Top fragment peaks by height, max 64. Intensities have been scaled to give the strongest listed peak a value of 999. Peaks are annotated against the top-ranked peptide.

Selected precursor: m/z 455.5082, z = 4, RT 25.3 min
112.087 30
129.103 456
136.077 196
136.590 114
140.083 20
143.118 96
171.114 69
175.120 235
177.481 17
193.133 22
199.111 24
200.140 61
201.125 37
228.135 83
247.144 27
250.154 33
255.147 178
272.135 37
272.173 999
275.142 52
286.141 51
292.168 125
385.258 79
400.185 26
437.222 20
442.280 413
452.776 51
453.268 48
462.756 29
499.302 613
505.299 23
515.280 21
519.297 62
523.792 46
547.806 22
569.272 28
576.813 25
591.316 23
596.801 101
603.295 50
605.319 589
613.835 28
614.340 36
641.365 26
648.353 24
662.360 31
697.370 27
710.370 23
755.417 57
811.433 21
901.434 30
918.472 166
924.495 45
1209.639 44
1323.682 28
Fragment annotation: 175.120: y1; 272.173: y2; 136.590: y2(2+); 255.147: y2-17; 286.141: internal ADV; 112.087: R-17 immonium
Top candidate: EIFSAADVARFLARPR (low, 60%) or something else (low, 40%)
Precursor neutral mass: 1818.004 Da
Further peaks fit a co-eluting peptide: YKYNKLNLGDIGGIPR [z=4] - 292.168: b2; 385.258: y3; 442.280: y4; 499.302: y5; 569.272: b4; 697.370: b5; 924.495: b7; 1209.639: b10

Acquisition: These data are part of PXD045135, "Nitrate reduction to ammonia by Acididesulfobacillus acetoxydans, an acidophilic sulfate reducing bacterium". The analysed material came from Acididesulfobacillus acetoxydans. Sample conditions: strain: DSM 29876; material: cells; medium: anoxic basal medium with glycerol and yeast extract; time: mid-exponential phase; treatment: nitrate as electron acceptor (20 mM nitrate). Digested with trypsin. These are HCD spectra acquired on Orbitrap Exploris 480.